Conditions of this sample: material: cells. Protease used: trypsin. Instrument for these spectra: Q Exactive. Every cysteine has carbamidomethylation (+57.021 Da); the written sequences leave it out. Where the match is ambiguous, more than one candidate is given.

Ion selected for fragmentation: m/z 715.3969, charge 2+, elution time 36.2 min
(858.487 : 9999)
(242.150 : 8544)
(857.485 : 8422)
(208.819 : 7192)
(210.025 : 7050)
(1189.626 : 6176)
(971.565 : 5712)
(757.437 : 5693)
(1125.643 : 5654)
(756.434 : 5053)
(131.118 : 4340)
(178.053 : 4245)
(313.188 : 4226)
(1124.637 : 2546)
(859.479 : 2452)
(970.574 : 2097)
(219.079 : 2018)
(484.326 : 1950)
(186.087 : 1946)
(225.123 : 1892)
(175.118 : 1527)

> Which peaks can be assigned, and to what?
175.118 y1 +R
484.326 y4 +PLV
756.434 y7 +GSQ
857.485 y8 +T
970.574 y9 +I
242.150 b2 +IQ
313.188 b3 +A
1124.637 y11-CH4SO
225.123 b2-NH3

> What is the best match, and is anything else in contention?
IQAM(+15.99)ITGSQPLVR
Est. probability: 99%

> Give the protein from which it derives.
biotin carboxylase (RAM_21220, A0A9R0NY31), residues 917 to 929.

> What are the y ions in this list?
y1, y4, y7, y8 and y9.

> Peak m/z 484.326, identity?
The peak at m/z 484.326 is assigned to y4, which represents the last 4 residues (PLVR), charge 1+.

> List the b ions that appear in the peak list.
b2 and b3.